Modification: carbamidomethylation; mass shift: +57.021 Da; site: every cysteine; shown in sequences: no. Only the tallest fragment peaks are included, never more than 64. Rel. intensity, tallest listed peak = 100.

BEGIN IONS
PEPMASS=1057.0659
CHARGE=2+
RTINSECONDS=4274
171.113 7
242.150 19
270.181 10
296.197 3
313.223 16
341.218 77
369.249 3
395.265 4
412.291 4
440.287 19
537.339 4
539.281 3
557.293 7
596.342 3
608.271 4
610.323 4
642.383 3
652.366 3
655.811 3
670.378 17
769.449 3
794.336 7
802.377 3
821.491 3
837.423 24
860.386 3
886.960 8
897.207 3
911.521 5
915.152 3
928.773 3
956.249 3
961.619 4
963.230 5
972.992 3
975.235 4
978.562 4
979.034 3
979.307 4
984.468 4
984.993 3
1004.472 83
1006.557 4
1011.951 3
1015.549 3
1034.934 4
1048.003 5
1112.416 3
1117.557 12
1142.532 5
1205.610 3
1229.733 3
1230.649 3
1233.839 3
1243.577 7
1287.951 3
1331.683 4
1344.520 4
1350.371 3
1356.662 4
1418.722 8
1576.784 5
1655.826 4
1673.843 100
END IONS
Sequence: AVAVVPSASTLIPIGEQMDSK (99%)
Theoretical neutral mass: 2112.1137 Da | Precursor error: +1.7 ppm | Explained intensity: 74% | From protein: Immune mapped protein 2 N-terminal domain-containing protein (TGME49_255420, A0A125YPB5) | Residues: 238-258 | Precursor neutral mass: 2112.117 Da | Residues the ladder does not order: A1-V2, S7-A8, P13-I14, G15-E16, Q17-K21
Peak labels: b2 at 171.113, b3 at 242.150, internal-VAV at 270.181, internal-VVP at 296.197, a4 at 313.223, b4 at 341.218, internal-VAVV at 369.249, a5 at 412.291, b5 at 440.287, b6 at 537.339, internal-PSASTL at 557.293, y5 at 608.271, y7 at 794.336, y16 2+ at 837.423, y17 2+ at 886.960, b11-H2O at 978.562, y9 at 1004.472, y10 at 1117.557, y11 at 1230.649, y12 at 1331.683, y13 at 1418.722, y15 at 1576.784, y16-H2O at 1655.826, y16 at 1673.843

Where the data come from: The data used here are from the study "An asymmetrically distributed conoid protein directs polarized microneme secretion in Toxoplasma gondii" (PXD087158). Organism: Toxoplasma gondii ME49. The proteins underwent trypsin digestion.